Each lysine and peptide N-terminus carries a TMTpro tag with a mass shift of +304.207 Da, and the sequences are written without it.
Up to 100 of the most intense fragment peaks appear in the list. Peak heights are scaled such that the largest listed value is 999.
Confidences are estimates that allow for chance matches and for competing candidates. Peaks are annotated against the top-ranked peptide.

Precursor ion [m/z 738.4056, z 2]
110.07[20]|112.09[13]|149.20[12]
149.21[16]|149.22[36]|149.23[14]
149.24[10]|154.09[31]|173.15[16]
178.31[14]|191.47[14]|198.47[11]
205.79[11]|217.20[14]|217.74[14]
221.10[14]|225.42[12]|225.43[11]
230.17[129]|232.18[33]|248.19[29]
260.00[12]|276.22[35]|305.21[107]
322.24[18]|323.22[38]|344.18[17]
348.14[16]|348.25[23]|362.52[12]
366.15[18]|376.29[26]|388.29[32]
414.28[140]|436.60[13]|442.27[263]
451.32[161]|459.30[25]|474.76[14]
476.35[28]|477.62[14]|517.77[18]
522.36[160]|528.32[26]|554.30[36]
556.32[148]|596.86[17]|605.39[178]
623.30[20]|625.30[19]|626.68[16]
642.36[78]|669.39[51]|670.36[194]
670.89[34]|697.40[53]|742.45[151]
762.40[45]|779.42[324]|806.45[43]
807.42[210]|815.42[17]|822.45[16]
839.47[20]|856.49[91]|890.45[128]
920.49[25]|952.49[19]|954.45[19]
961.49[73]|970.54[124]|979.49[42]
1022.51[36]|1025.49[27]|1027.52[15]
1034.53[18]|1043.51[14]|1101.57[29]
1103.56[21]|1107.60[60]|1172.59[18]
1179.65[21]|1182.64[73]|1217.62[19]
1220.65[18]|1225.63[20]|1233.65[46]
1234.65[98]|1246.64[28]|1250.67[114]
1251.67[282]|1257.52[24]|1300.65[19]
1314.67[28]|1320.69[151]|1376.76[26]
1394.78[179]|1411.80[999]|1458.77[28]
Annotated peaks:
- 451.32: y1
- 522.36: y2
- 669.39: y3
- 806.45: y4
- 920.49: y5
- 1034.53: y6
- 517.77: y6++
- 442.27: b1
- 556.32: b2
- 670.36: b3
- 807.42: b4
- 954.45: b5
- 1025.49: b6
- 605.39: y3-CH4SO
- 742.45: y4-CH4SO
- 856.49: y5-CH4SO
- 970.54: y6-CH4SO
- 890.45: b5-CH4SO
- 961.49: b6-CH4SO
- 414.28: a1
- 528.32: a2
- 642.36: a3
- 779.42: a4
- 366.15: int NNH
- 110.07: imm. H
- 305.21: tag ion
Best candidate: HNNHM[Oxidation]AK, confident, 99%
Theoretical neutral mass: 1474.7960 Da
Explained intensity: 44%
Backbone bonds with an ion: 6 of 6
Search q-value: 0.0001
Residues the ladder does not order: none

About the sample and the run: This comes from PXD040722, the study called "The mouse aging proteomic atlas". This one is from Mus musculus. Sample details: strain: C57BL/6J; genotype: wild type; mixed in run: ages 6, 15, 24 and 30 months. The peptides result from digestion with trypsin. Acquisition instrument: Orbitrap Fusion Lumos.